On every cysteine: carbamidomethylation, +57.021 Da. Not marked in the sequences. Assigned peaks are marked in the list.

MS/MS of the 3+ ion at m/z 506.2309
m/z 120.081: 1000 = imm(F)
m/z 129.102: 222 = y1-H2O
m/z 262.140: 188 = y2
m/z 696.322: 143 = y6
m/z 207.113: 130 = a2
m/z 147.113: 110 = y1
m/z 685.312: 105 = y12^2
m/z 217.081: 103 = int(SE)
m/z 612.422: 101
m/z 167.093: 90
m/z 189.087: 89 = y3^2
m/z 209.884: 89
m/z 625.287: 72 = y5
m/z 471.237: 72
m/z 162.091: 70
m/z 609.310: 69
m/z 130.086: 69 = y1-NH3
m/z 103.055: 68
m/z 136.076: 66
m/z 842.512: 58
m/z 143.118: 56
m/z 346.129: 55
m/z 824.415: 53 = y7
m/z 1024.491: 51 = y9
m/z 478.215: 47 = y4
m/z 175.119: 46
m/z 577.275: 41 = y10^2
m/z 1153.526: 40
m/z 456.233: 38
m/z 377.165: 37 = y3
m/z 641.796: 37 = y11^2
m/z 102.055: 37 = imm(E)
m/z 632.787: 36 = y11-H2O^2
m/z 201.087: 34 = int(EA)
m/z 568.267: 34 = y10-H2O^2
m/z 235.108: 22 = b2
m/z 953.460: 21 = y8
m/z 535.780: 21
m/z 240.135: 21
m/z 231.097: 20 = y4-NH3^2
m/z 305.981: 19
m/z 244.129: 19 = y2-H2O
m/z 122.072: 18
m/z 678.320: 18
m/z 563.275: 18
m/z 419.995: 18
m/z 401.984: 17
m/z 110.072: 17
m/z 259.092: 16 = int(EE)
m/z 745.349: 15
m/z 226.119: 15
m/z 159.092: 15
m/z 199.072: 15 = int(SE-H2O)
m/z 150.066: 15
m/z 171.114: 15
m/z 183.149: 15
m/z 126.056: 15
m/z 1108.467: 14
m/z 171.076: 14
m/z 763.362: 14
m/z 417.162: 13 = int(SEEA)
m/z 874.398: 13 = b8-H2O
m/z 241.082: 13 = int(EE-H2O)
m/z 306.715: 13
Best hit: FSEEAEKAFTDDK (almost certain, 99%)
Modifications: none
Chemical formula: C66H97N15O26
Mass error: -1.3 ppm
Intensity explained: 69%
Cleavages seen: 12 of 12
Organism: Clostridioides difficile
Neutral mass: 1515.671 Da
Order not shown by the fragments: none

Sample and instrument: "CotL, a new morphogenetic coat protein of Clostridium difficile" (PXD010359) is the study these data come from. This sample is of Clostridioides difficile 630 origin. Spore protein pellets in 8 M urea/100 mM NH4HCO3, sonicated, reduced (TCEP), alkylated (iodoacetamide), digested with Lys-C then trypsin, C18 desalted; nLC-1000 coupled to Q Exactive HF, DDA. Protease used: trypsin. Which instrument and fragmentation? Q Exactive HF and HCD.